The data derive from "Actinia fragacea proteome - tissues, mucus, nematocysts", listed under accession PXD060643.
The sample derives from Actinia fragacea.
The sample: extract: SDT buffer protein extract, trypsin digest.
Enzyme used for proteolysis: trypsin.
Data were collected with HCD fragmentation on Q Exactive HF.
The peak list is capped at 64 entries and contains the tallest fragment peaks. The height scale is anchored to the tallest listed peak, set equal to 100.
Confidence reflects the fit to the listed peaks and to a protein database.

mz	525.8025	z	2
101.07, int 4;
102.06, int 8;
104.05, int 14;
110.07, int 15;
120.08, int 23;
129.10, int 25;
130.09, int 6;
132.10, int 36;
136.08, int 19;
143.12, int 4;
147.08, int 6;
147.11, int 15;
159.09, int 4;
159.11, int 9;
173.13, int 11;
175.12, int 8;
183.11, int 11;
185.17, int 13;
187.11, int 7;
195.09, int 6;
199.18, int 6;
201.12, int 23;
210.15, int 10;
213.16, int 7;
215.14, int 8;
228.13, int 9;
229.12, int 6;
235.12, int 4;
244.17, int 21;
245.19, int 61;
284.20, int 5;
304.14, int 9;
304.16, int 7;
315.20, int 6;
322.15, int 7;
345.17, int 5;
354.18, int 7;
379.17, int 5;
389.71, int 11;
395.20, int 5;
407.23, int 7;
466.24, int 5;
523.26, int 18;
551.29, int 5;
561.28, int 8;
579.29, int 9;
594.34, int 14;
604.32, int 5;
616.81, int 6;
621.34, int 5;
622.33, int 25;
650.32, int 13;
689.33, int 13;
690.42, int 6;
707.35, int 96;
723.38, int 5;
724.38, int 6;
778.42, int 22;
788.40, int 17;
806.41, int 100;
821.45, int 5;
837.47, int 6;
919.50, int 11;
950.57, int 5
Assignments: y1 +L (132.10); y2 +L (245.19); b3 +SPH (322.15); b4 +G (379.17); b6 +SL (579.29); b7 +A (650.32); b8 +G (707.35); b8²⁺ (354.18); b9 +V (806.41); b10 +L (919.50); b3-H2O (304.14); b6-H2O (561.28); b8-H2O (689.33); b8-H2O²⁺ (345.17); b9-H2O (788.40); a6 (551.29); a7 (622.33); a9 (778.42); internal-SL-CO (173.13); internal-SL-H2O (183.11); internal-VL-CO (185.17); internal-HG (195.09); internal-SL (201.12); internal-VL (213.16); internal-AGV (228.13); internal-PH (235.12); internal-HGSL (395.20); imm(H) (110.07)
Peptide call: SPHGSLAGVLL
Assignment confidence: near certain, 99%
Formula: C47H79N13O14
Precursor error: +3.3 ppm
Bond coverage: 7 of 10
Protein match: Golgi apparatus protein 1-like isoform X1 (LOC116292546, A0A6P8HIS0)
Measured neutral mass: 1049.590 Da
Specificity: one end was not made by the enzyme